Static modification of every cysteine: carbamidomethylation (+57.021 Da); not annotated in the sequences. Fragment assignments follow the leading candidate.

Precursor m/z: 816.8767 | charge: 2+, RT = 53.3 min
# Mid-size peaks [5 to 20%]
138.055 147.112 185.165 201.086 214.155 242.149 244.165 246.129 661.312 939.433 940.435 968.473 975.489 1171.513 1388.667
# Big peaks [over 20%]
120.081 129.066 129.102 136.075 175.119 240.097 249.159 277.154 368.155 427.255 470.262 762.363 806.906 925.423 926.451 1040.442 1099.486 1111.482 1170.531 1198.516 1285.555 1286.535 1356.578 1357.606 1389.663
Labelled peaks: {"136.075": "immonium Y", "175.119": "y1", "249.159": "a2", "277.154": "b2", "661.312": "y5", "762.363": "y6", "925.423": "y7", "1040.442": "y8", "1111.482": "y9", "1198.516": "y10", "1285.555": "y11", "1356.578": "y12"}
Assignment: YLASSADYTEDLER
Assignment confidence: very high
Modifications: none | Precursor mass error: +4.5 ppm | Share of listed intensity explained: 49% | Bonds covered: 9 of 13 | Protein: 26S proteasome non-ATPase regulatory subunit 2 (A0A7M7G7S1) | Taxon: Nasonia vitripennis | Observed mass: 1631.739 Da | Stretches of unproven order: Y1-L2, E10-E13

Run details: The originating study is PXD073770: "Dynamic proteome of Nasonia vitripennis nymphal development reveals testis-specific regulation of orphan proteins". The sample was taken from Nasonia vitripennis. Peptides were produced with trypsin as the protease. Instrument: Q Exactive HF.